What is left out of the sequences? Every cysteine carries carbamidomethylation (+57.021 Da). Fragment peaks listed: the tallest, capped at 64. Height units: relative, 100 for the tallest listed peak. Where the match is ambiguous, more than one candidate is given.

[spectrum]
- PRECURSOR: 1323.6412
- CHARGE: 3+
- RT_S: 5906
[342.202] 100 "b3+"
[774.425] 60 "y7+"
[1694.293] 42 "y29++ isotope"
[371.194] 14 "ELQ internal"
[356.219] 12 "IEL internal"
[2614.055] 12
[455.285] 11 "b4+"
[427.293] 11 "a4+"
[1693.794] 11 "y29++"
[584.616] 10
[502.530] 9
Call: VIELQPTPYGDCLYNLHQDDNNRLNPDGTGWVVR
How sure: 60%
Neutral mass: 3967.902 Da

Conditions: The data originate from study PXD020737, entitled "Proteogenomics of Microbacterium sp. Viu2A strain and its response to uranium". organism=Microbacterium sp. Recorded for this sample: strain: Viu2A. Digestion enzyme: trypsin. Acquisition instrument: Q Exactive HF.